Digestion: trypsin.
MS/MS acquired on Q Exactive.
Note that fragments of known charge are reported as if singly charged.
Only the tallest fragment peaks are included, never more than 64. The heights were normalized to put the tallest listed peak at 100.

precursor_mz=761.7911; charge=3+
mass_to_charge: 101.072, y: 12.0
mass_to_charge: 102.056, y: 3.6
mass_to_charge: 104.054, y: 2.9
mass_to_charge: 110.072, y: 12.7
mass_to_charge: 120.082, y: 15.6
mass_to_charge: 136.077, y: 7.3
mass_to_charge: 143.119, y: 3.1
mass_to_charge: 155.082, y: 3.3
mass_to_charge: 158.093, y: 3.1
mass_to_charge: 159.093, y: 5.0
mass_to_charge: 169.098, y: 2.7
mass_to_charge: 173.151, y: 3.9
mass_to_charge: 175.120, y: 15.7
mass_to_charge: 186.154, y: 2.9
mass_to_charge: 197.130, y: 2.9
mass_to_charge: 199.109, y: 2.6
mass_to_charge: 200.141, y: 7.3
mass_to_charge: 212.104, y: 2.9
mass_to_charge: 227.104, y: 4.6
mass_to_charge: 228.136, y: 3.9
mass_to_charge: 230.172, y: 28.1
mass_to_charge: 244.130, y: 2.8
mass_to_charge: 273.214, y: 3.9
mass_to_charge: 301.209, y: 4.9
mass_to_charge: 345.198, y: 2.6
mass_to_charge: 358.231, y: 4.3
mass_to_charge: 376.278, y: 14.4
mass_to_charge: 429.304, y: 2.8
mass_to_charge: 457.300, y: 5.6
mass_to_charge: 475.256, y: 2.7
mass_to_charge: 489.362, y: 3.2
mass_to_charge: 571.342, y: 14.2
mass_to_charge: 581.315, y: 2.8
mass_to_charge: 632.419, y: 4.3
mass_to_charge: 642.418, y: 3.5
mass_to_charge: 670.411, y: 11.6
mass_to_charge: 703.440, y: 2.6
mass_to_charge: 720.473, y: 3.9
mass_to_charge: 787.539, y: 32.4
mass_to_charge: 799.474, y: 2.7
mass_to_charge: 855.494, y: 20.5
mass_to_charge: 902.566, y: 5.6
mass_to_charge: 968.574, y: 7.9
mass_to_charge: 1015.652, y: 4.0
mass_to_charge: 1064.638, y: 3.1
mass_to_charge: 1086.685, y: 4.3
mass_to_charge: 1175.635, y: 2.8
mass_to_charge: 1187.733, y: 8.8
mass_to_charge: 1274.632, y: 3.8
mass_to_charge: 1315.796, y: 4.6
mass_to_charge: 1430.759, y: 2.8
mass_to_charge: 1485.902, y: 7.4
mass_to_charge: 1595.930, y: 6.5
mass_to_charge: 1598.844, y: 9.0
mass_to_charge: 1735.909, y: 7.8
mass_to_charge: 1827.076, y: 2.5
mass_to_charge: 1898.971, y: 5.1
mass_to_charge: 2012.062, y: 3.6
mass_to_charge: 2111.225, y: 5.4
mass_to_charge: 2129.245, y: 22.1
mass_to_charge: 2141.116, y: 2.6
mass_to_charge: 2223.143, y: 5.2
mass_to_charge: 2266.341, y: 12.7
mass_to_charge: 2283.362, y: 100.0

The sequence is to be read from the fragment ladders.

For precursor m/z 761.7911 and charge 3+: neutral mass 2282.351 Da.

y ions: C-terminus first, starting mass water plus a proton (19.018):
y1 175.120: +156.102 = R
y 787.539: +612.419 = a gap, not read here
y 902.566: +115.027 = D
y 1015.652: +113.086 = L/I
y 1086.685: +71.033 = A
y 1187.733: +101.048 = T
y 1315.796: +128.063 = Q
y 1485.902: +170.106 = a gap that fits A + V, or G + L/I (order open)
y 1827.076: +341.174 = a gap, not read here
Going from the last y ion to the whole peptide (MH+): 456.28 = a gap that fits A + R, or L/I + N, or Q + V, after taking off the terminal +229.16 (order open)

We read the b series from the N-terminus, starting from a proton (1.007):
b1 301.209: +300.202 = A with the terminal +229.16
b2 358.231: +57.022 = G
b3 457.300: +99.069 = V
b4 571.342: +114.042 = N
b5 670.411: +99.069 = V
b7 855.494: +185.083 = a gap that fits A + N, or G + Q (order open)
b8 968.574: +113.080 = L/I

b 670.411 plus y 1485.902 differs from the neutral mass plus two protons by 128.05 = Q
b 855.494 plus y 1485.902 differs from the neutral mass plus two protons by 57.03 = G

Combined: [TMT6plex]-AGVNVQGLQTALD(612.419 Da)R. These steps give only the mass of each gap. Leu and Ile weigh the same, so both are written L.

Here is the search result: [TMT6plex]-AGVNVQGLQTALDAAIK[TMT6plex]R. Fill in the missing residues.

AAIK[TMT6plex] weighs 612.416, for the gap of 612.419.
Total: 2282.348 Da calculated, 2282.351 Da from the precursor.

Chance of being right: 99%
Fragment annotation: 175.120 -> y1, 787.539 -> y5, 902.566 -> y6, 1015.652 -> y7, 1086.685 -> y8, 1187.733 -> y9, 1315.796 -> y10, 1485.902 -> y12, 1827.076 -> y15, 301.209 -> b1, 358.231 -> b2, 457.300 -> b3, 571.342 -> b4, 670.411 -> b5, 855.494 -> b7, 968.574 -> b8, 158.093 -> y1-NH3, 273.214 -> a1, 429.304 -> a3, 642.418 -> a5, 2283.362 -> prec, 101.072 -> Imm-Q, 230.172 -> tag ion